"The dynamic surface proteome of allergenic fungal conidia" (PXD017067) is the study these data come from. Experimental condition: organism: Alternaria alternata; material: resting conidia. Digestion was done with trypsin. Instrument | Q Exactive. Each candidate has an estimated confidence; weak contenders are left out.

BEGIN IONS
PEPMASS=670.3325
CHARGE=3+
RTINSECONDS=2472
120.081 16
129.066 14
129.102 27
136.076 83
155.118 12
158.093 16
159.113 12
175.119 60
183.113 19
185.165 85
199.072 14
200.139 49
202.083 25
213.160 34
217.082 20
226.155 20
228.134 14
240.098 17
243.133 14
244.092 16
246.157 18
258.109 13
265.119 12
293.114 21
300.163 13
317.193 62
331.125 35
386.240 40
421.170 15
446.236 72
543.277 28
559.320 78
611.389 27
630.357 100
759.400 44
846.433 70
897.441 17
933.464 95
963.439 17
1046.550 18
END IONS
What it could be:
1. LVSNEYEQLSSEALEAAR, probability 99%
Modifications: none
Elemental formula: C85H137N23O33
Calculated mass: 2007.9749 Da
Mass error: +0.4 ppm
Matched intensity: 80%
Backbone bonds with an ion: 12 of 17
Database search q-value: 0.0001
Cleavage: one end was not made by the enzyme
Order taken from the database: L1-V2, S3-E5, Y6-Q8
Annotation:
- imm. Y, 136.08
- y1-NH3, 158.09
- y1, 175.12
- a2, 185.17
- int. SE-H2O, 199.07
- int. SN, 202.08
- b2, 213.16
- int. SE, 217.08
- int. EQ-H2O, 240.10
- int. LE, 243.13
- int. NE, 244.09
- y2, 246.16
- int. EQ, 258.11
- int. EY-CO, 265.12
- int. EY, 293.11
- y3-NH3, 300.16
- y3, 317.19
- int. SNE, 331.13
- int. YEQ, 421.17
- y4, 446.24
- b5, 543.28
- y5, 559.32
- y6, 630.36
- y7, 759.40
- y8, 846.43
- y9, 933.46
- b8, 963.44
- y10, 1046.55